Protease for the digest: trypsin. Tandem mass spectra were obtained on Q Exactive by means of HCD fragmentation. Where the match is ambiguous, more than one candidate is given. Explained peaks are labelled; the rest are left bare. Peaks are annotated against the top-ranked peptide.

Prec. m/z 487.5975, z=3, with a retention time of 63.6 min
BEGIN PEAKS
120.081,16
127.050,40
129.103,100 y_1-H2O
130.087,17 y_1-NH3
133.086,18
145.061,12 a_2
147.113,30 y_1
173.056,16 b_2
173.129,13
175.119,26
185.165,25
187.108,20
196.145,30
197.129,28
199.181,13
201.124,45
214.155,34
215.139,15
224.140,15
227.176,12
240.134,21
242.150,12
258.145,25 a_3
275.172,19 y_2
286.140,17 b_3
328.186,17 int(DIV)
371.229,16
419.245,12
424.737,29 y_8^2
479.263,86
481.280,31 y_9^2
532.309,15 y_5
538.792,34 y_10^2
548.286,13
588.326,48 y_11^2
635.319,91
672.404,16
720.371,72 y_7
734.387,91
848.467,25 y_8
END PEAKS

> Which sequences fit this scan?
* GDIVDIKGMGTVQK (99%)

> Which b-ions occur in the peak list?
b2 and b3.

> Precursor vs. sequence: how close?
Taking 487.5974 as the calculated m/z, the error equals +0.1 ppm.

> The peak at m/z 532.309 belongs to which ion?
The peak at m/z 532.309 is the ion y_5, which here means the last 5 residues (GTVQK), charge 1+.